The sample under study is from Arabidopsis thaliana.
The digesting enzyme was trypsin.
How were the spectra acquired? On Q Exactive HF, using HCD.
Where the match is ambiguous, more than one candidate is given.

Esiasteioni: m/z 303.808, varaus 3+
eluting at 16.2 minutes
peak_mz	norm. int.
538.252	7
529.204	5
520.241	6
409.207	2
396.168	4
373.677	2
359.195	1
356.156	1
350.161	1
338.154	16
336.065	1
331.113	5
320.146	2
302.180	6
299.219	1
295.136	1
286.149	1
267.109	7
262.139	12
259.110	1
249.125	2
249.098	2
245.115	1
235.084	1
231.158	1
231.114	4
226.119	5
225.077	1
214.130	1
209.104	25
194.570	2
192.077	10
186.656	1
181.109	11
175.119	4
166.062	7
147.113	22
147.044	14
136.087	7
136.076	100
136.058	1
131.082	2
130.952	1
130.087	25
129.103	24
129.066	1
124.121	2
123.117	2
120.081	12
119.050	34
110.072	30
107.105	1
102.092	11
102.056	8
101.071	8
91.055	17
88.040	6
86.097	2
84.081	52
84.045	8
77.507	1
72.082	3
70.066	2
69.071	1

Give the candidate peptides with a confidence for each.
YAHEFDK, probability 99%

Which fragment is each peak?
136.076 imm(Y) | 84.081 imm(K-NH3) | 110.072 imm(H) | 209.104 internal-AH | 130.087 y1-NH3 | 129.103 y1-H2O | 147.113 y1 | 338.154 y5^2+ | 262.139 y2 | 120.081 imm(F) | 181.109 internal-AH-CO | 102.056 imm(E) | 84.045 imm(E-H2O) | 267.109 internal-HE | 538.252 y4 | 520.241 y4-H2O | 88.040 imm(D) | 529.204 internal-HEFD | 249.098 internal-HE-H2O | 373.677 y6^2+ | 409.207 y3 | 245.115 y2-NH3